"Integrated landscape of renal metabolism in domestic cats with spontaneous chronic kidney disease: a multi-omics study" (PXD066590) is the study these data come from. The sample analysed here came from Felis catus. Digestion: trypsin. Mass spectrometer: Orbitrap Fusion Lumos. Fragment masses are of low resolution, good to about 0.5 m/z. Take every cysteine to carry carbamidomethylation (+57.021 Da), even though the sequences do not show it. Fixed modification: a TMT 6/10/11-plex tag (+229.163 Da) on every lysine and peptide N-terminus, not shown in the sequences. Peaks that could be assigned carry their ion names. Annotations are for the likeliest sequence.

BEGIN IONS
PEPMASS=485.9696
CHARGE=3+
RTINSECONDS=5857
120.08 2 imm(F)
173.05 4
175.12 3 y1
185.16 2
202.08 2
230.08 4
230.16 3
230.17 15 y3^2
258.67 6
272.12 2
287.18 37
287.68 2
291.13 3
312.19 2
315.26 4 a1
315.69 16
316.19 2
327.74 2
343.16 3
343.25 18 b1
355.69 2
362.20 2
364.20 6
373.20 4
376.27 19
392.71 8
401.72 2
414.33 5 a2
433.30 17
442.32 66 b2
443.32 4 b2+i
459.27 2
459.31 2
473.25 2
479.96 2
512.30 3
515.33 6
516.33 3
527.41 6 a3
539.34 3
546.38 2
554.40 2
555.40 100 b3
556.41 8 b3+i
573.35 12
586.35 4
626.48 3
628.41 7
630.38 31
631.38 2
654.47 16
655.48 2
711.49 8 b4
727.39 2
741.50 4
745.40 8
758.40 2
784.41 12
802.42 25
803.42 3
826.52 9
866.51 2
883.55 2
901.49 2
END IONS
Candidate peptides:
1) LVLRERFHR via the M+1 peak 0.85
2) SVRVLVAVGNGR 0.10
The evidence is split between these peptides.
Mods: only the fixed ones
Chemical formula: C63[13C]4H112N21[15N]O14
Cleavages seen: 6 of 8